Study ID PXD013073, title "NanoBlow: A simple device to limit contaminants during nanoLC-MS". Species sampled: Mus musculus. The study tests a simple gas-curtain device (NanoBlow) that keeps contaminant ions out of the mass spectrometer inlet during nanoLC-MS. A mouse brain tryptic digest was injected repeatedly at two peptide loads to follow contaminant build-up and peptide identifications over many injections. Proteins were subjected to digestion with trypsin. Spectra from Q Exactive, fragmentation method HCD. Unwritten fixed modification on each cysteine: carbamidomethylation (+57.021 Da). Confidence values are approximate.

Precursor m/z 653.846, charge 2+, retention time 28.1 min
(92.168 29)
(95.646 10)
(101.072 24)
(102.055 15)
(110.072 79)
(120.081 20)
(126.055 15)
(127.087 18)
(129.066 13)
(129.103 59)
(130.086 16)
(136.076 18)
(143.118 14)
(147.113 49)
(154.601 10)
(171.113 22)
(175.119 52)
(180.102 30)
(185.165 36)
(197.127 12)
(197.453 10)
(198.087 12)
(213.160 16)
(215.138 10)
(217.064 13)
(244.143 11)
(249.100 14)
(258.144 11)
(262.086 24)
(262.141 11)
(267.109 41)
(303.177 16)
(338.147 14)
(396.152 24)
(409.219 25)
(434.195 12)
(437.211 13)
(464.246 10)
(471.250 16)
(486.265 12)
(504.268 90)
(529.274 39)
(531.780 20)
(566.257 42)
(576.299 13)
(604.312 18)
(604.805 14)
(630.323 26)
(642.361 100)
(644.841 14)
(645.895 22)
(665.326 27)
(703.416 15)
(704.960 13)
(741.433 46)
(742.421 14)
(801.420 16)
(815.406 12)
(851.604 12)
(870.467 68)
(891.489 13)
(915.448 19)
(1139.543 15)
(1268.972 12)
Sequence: VAEHEVPLQER
Confidence: firm
Close rivals: nothing close
Modified residues: none; Elemental formula: C56H91N17O19; Calculated mass: 1305.6677 Da; Protein: Isoform 2 of RAB11-binding protein RELCH (Relch, Q148V7-2); Protein positions: 204-214; Measured neutral mass: 1305.677 Da
Fragment assignments: 101.072 immonium Q, 102.055 immonium E, 110.072 immonium H, 143.118 a2, 171.113 b2, 175.119 y1, 338.147 internal AEH, 396.152 internal EHE, 409.219 a4, 437.211 b4, 504.268 y8++, 566.257 b5, 604.312 y10++, 642.361 y5, 644.841 precursor-H2O++, 665.326 b6, 741.433 y6, 870.467 y7